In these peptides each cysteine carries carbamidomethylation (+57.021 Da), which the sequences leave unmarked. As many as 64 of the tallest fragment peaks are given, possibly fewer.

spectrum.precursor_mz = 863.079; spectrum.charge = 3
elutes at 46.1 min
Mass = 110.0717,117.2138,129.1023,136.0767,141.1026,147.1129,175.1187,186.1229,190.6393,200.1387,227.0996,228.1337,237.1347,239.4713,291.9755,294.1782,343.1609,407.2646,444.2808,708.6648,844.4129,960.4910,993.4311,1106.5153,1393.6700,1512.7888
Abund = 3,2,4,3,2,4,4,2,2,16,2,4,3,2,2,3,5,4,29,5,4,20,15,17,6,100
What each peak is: y1 (147.1129) | y4 (444.2808) | y9 (960.4910) | y15(2+) (844.4129) | b2 (228.1337) | b3 (343.1609) | y1-H2O (129.1023) | a2 (200.1387)
What it could be:
- NIDLSENNENEQNISDSQVPSIK (prob. 90%)
Elemental formula: C105H171N31O45
Theoretical neutral mass: 2586.2045 Da
Backbone bonds with an ion: 6 of 22
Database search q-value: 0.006
Protein match: Heterogeneous nuclear ribonucleoprotein U-like protein 1 (408497, A0A7M7R5A5)
Protein positions: 235-257
Precursor neutral mass: 2586.215 Da

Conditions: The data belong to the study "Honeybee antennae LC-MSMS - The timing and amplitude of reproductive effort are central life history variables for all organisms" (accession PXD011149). Sample origin: Apis mellifera. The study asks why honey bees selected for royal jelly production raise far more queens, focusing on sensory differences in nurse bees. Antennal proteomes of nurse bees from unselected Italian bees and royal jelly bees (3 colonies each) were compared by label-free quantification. The enzyme used for digestion was trypsin. MS instrument: Q Exactive.